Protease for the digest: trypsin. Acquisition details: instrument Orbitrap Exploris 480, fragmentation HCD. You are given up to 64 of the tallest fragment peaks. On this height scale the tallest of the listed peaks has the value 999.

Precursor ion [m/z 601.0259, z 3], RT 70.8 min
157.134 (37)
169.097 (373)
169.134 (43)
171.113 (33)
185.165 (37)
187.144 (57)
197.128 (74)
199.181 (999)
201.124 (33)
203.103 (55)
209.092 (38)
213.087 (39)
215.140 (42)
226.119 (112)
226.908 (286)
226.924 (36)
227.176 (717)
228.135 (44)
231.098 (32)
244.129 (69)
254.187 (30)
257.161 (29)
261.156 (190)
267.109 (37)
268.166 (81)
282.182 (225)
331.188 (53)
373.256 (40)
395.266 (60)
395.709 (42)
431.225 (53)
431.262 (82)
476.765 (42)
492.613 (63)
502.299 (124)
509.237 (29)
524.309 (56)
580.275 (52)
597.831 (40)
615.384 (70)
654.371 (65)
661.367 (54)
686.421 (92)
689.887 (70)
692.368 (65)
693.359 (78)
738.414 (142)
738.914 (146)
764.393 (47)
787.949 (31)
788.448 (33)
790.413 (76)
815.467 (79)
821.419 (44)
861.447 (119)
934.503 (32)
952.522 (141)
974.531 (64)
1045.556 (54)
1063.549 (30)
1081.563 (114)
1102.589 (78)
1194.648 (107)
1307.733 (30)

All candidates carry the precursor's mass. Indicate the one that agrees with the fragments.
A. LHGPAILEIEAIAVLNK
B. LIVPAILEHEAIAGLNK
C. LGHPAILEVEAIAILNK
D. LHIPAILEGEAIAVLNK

Answer: B
The b and y ion matches total 1 for A, 17 for B, 2 for C and 1 for D.

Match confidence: 0.99
What each peak is:
mz,ion
169.097,PA internal
169.134,VP-CO internal
171.113,GL internal
197.128,VP internal
199.181,a2
227.176,b2
228.135,LN internal
244.129,y2-NH3
261.156,y2
267.109,EH internal
268.166,VPA internal
282.182,PAI internal
395.266,PAIL internal
431.262,y4
476.765,y9++
492.613,y14+++
502.299,y5
509.237,LEHE internal
524.309,PAILE internal
597.831,y11++
615.384,y6
654.371,y12++
661.367,PAILEH internal
686.421,y7
689.887,y13++
738.414,y14++
738.914,y14++ isotope
787.949,y15++
788.448,y15++ isotope
815.467,y8
934.503,y9-H2O
952.522,y9
1063.549,y10-H2O
1081.563,y10
1194.648,y11
1307.733,y12